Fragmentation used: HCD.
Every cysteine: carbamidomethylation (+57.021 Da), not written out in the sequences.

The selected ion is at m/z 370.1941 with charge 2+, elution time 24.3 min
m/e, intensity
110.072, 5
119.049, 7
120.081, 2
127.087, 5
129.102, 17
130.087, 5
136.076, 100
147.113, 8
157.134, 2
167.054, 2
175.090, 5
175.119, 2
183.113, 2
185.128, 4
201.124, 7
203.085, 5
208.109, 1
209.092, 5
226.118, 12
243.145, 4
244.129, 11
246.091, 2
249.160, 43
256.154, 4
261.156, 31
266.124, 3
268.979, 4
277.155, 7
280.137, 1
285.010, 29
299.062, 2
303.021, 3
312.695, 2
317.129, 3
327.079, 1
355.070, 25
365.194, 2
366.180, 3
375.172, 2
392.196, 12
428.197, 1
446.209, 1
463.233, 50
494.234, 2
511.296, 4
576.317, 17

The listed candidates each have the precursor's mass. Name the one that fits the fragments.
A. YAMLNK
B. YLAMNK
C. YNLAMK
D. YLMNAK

B (YLAMNK). Count of matched b and y ions: 3 for A, 6 for B, 2 for C and 4 for D.

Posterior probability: 99%
Annotation: 147.11 = y1; 261.16 = y2; 392.20 = y3; 463.23 = y4; 576.32 = y5; 277.16 = b2; 129.10 = y1-H2O; 130.09 = y1-NH3; 243.15 = y2-H2O; 244.13 = y2-NH3; 375.17 = y3-NH3; 446.21 = y4-NH3; 249.16 = a2; 157.13 = internal LA-CO; 175.09 = internal AM-CO; 185.13 = internal LA; 203.09 = internal AM; 246.09 = internal MN; 317.13 = internal AMN; 136.08 = imm. Y